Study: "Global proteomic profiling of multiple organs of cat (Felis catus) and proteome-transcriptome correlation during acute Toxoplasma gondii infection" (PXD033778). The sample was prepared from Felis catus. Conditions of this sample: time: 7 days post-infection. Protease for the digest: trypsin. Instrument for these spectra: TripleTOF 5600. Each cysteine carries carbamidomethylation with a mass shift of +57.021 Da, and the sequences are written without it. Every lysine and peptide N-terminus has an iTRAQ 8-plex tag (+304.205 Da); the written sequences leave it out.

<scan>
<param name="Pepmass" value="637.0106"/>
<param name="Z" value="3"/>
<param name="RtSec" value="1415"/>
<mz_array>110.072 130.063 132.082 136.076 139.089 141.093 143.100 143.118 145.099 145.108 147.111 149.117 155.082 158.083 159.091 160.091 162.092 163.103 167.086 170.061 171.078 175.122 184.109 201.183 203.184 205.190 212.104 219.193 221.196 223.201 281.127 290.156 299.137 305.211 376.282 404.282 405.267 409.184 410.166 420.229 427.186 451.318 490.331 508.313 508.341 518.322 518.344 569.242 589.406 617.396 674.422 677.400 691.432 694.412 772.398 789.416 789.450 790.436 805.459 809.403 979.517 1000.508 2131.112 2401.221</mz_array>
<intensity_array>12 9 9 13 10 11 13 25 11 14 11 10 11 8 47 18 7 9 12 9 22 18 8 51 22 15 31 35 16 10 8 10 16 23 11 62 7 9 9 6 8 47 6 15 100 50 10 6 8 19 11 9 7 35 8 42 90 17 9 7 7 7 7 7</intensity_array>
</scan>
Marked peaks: 451.318 (y1 +K); 508.341 (y2 +G); 694.412 (y3 +W); 404.282 (b1 +V); 518.322 (b2 +N); 617.396 (b3 +V); 674.422 (b4 +G); 789.450 (b5 +D); 677.400 (y3-NH3); 805.459 (y4-NH3); 376.282 (a1); 490.331 (a2); 589.406 (a3); 184.109 (PN-CO internal); 212.104 (PN internal); 281.127 (PNS-H2O internal); 299.137 (PNS internal); 159.091 (imm. W); 305.211 (cleaved tag)
Possible sequences:
1. VNVGDPNSQWGK | probable
PTMs: only the fixed ones; Calculated mass: 1908.0315 Da; Mass error: -11.3 ppm; Matched intensity: 50%; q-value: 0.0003; Taxon: Felis catus; Measured neutral mass: 1908.010 Da; Order taken from the database: P6-Q9